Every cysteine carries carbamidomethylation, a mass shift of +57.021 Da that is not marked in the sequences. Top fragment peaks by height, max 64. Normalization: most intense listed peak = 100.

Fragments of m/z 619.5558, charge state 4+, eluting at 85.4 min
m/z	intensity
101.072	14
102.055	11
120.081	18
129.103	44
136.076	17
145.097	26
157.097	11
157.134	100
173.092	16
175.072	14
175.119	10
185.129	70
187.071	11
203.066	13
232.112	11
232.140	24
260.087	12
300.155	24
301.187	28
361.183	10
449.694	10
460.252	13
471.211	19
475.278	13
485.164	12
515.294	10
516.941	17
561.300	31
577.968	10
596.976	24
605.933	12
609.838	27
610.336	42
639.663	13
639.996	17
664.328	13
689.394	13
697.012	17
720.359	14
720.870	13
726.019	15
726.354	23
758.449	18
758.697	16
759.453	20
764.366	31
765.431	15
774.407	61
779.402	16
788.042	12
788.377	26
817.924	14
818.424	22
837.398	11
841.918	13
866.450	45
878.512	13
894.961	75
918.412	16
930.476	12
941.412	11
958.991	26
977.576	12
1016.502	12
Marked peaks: 175.119 = y1 | 232.140 = y2 | 361.183 = y3 | 460.252 = y4 | 561.300 = y5 | 689.394 = y6 | 475.278 = y8²⁺ | 774.407 = y13²⁺ | 817.924 = y14²⁺ | 866.450 = y15²⁺ | 577.968 = y15³⁺ | 894.961 = y16²⁺ | 596.976 = y16³⁺ | 930.476 = y17²⁺ | 958.991 = y18²⁺ | 639.663 = y18³⁺ | 1016.502 = y19²⁺ | 697.012 = y20³⁺ | 726.019 = y21³⁺ | 764.366 = y22³⁺ | 788.042 = y23³⁺ | 185.129 = b2 | 300.155 = b3 | 157.134 = a2 | 175.072 = int DS-CO | 187.071 = int AD | 203.066 = int DS | 260.087 = int DSG | 102.055 = immonium E | 120.081 = immonium F | 639.996 = y18³⁺+i | 726.354 = y21³⁺+i | 788.377 = y23³⁺+i | 818.424 = y14²⁺+i
Peptide call: LADSGDGAGPSPEEKDFLKTVEGR
Conf.: 99%
Mods: none | Molecular formula: C105H167N29O40 | Calculated mass: 2474.1925 Da | Protein match: G-patch domain and KOW motifs-containing protein (GPKOW, Q92917) | Position in protein: 32-55 | Taxon: Homo sapiens

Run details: The sample analysed here came from Homo sapiens. Sample details: strain: K562; material: cytoplasmic fraction; extract: total protein; method: nanoLC-MS/MS Q Exactive Plus, data-dependent. The protease here was trypsin. Fragmentation: HCD.